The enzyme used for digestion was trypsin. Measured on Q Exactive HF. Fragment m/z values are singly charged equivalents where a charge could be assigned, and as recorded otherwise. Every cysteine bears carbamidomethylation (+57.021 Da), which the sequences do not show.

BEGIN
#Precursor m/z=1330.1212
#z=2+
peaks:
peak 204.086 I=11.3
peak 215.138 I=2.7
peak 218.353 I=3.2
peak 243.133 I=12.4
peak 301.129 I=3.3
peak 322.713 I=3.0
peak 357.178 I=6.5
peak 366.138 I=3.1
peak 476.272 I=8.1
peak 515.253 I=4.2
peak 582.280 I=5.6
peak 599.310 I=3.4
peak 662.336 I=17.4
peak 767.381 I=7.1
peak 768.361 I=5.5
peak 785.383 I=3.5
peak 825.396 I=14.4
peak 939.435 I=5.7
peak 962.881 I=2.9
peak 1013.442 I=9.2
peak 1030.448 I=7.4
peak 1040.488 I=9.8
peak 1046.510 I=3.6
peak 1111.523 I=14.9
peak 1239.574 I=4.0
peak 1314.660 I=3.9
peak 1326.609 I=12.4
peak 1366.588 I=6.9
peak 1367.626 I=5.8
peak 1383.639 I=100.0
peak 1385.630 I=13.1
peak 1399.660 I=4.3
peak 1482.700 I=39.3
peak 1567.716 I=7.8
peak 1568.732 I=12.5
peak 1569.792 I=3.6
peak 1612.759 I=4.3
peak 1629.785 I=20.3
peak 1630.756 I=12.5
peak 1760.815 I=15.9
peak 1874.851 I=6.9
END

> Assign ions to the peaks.
y4+	476.272
y6+ +GE	662.336
y7+ +Y	825.396
y8+ +N	939.435
y9+ +T	1040.488
y10+ +A	1111.523
y11+ +Q	1239.574
y12+ +S	1326.609
y13+ +G	1383.639
y14+ +V	1482.700
y15+ +F	1629.785
y16+ +M	1760.815
y17+ +N	1874.851
b2+ +EI	243.133
b5+ +LEN	599.310
b6+ +W	785.383
b8+ +NM	1030.448
y13-NH3+	1366.588
y15-NH3+	1612.759
b5-NH3+	582.280
b6-H2O+	767.381
b6-NH3+	768.361
b8-NH3+	1013.442
a2+	215.138
int. NW	301.129
int. LEN	357.178

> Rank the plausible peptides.
EILENWNMFVGSQATNYGEDLTK (confident, 99%)

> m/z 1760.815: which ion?
Peak m/z 1760.815 -> y16+: the last 16 residues (MFVGSQATNYGEDLTK), charge 1+.

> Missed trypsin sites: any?
Zero missed sites.

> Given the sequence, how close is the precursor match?
Theoretical m/z 1330.1209; mass error +0.2 ppm.